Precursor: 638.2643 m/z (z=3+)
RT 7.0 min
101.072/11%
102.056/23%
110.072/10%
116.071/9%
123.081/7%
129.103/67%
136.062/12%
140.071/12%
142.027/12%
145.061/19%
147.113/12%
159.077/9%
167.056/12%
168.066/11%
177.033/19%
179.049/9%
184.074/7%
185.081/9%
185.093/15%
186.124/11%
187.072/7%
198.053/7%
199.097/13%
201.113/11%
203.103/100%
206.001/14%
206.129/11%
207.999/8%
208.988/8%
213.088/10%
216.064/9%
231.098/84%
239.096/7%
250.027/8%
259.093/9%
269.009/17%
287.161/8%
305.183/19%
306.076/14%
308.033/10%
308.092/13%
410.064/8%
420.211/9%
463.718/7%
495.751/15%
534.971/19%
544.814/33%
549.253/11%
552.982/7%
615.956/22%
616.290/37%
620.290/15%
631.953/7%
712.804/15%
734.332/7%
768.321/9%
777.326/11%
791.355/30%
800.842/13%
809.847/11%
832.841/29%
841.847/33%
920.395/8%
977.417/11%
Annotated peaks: 102.056 (imm E), 116.071 (y2-NH3(2+)), 129.103 (y1-H2O), 147.113 (y1), 159.077 (GT internal), 186.124 (GK internal), 187.072 (EG internal), 203.103 (a2), 213.088 (b2-H2O), 231.098 (b2), 259.093 (EE internal), 305.183 (y3), 420.211 (y4), 549.253 (y5), 620.290 (y6), 712.804 (y14(2+)), 734.332 (y7), 768.321 (y15-H2O(2+)), 777.326 (y15(2+)), 791.355 (y8), 809.847 (y16-CH4SO(2+)), 832.841 (y16-H2O(2+)), 841.847 (y16(2+)), 920.395 (y9), 977.417 (y10)
Sequence: TEEEGKM(+15.99)DGEGNAEDGTK
Est. probability: 99%
Modified residues: oxidation on M7 | Elemental formula: C73H117N21O37S | Mass error: +3.7 ppm | Source protein: Sodium channel regulatory subunit beta-2 (Scn2b, Q56A07) | Position in protein: 198-215 | Taxon: Mus musculus | Observed mass: 1911.771 Da

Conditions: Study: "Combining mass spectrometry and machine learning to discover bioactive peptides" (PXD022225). The sample was sourced from Mus musculus. The sample: material: brain; strain: C57BL/KS; genotype: Lepr db/+; health: lean control; time: age 15 weeks. The peptides went into the measurement without being digested by a protease. MS2 fragmentation method: HCD.